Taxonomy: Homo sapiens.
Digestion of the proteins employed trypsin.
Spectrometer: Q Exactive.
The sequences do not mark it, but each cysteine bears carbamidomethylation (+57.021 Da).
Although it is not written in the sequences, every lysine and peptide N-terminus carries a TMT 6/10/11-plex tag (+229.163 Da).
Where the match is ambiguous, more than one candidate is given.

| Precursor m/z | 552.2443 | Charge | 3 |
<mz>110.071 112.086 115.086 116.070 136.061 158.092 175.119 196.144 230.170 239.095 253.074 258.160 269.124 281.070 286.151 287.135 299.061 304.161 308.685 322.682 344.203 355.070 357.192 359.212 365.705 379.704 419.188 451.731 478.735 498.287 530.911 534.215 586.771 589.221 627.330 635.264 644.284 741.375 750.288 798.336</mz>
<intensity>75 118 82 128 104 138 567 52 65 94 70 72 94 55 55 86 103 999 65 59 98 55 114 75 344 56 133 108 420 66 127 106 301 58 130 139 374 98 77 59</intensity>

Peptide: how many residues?
Its length is 11 residues.

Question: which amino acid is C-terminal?
Arginine (R)

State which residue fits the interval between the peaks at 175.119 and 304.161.
It works out to 129.042, which fits glutamate (E) (residue mass 129.043).

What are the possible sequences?
#1 ERENM[+15.9949]DTDDER, very high

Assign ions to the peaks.
175.12 [y1] | 304.16 [y2] | 419.19 [y3] | 534.22 [y4] | 635.26 [y5] | 750.29 [y6] | 359.21 [b1] | 258.16 [b2(2+)] | 322.68 [b3(2+)] | 379.70 [b4(2+)] | 158.09 [y1-NH3] | 286.15 [y2-H2O] | 287.14 [y2-NH3] | 498.29 [b2-NH3] | 627.33 [b3-NH3] | 741.38 [b4-NH3] | 530.91 [p-CH4SO(3+)] | 112.09 [R-NH3 immonium] | 230.17 [tag ion]

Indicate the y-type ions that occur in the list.
y1, y2, y3, y4, y5 and y6.

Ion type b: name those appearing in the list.
b1, b2, b3 and b4.

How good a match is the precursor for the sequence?
The calculated m/z is 552.2441, so the error is +0.4 ppm.